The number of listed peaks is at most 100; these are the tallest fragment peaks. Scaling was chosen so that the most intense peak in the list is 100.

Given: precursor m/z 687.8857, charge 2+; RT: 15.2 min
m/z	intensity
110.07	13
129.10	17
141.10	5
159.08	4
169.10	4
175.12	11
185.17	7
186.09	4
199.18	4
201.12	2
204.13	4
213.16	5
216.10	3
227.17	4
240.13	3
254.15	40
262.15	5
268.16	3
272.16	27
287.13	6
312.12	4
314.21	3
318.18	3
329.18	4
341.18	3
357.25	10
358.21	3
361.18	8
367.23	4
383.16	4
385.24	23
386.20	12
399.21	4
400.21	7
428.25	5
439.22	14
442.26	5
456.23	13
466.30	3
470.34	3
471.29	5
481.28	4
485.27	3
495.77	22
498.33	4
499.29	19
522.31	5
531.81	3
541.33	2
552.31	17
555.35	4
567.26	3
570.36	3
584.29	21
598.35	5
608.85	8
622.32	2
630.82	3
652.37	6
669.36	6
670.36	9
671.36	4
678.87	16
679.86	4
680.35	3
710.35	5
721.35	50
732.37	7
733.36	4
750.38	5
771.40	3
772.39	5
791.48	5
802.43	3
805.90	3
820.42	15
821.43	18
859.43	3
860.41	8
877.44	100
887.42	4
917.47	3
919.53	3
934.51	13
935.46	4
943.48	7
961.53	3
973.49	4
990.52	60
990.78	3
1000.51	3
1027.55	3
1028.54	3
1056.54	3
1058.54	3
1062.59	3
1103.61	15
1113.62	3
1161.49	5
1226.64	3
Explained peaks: 877.44 y8, 990.52 y9, 721.35 y6, 254.15 b3-H2O, 272.16 b3, 385.24 b4, 495.77 y9 2+, 584.29 y5, 552.31 y10 2+, 678.87 prec-H2O 2+, 820.42 y7, 1103.61 y10, 439.22 y8 2+, 110.07 Imm-H, 456.23 y4, 175.12 y1, 357.25 a4, 608.85 y11 2+, 361.18 y6 2+, 860.41 y8-NH3, 652.37 y12 2+, 262.15 y2, 791.48 b8, 367.23 b4-H2O, 555.35 b6, 159.08 b2, 227.17 internal LL, 399.21 y3, 186.09 internal QG, 973.49 y9-NH3, 498.33 b5, 199.18 internal LL-CO, 314.21 internal SLL, 859.43 y8-H2O, 919.53 b9, 470.34 a5, 567.26 y5-NH3, 1113.62 b11, 201.12 internal SL
Candidate: ASLLLGVHQGHSR (prob. 99%)
Mods: none
Calculated monoisotopic mass: 1373.7528 Da
Precursor mass error: +3.0 ppm
Matched intensity: 65%
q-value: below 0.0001
Measured neutral mass: 1373.757 Da
Residues the ladder does not order: none

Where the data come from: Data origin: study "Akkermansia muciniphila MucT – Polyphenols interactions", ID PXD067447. Species: Akkermansia muciniphila ATCC BAA-835. Digestion was done with trypsin. Fragment spectra were generated by HCD and measured on Orbitrap Exploris 480.